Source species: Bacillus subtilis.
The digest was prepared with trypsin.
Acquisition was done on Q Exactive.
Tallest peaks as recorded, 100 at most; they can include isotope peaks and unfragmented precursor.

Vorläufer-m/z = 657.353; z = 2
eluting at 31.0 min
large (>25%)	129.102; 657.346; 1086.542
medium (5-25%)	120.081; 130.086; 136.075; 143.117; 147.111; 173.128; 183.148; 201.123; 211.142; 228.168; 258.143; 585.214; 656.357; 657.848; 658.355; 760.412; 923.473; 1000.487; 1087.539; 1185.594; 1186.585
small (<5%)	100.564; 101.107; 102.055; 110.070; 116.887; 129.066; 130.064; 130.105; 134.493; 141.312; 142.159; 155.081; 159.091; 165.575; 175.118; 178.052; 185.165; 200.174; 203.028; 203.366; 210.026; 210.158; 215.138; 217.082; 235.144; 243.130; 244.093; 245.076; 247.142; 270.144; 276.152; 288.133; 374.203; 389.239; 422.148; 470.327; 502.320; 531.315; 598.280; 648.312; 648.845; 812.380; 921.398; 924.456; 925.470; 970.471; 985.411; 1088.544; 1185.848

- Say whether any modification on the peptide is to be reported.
  No, nothing to report.

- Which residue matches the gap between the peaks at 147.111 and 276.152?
  Delta = 129.041; match: glutamate (E) (residue mass 129.043).

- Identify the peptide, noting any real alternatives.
  KVYYEELLEK [99%]

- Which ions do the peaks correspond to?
  147.111 -> y1+ +K, 276.152 -> y2+ +E, 389.239 -> y3+ +L, 502.320 -> y4+ +L, 760.412 -> y6+ +EE, 923.473 -> y7+ +Y, 1086.542 -> y8+ +Y, 1185.594 -> y9+ +V, 228.168 -> b2+ +KV, 812.380 -> b6+, 129.102 -> y1-H2O+, 130.086 -> y1-NH3+, 258.143 -> y2-H2O+, 210.158 -> b2-H2O+, 211.142 -> b2-NH3+, 374.203 -> b3-NH3+, 101.107 -> a1+, 200.174 -> a2+, 648.845 -> precursor-NH3++, 657.346 -> precursor++, 585.214 -> int(YYEE), 102.055 -> imm. E, 136.075 -> imm. Y, 130.105 -> y1-H2O+ isotope, 657.848 -> precursor++ isotope, 658.355 -> precursor++ 2nd isotope, 1087.539 -> y8+ isotope, 1088.544 -> y8+ 2nd isotope

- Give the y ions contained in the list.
  y1, y2, y3, y4, y6, y7, y8 and y9.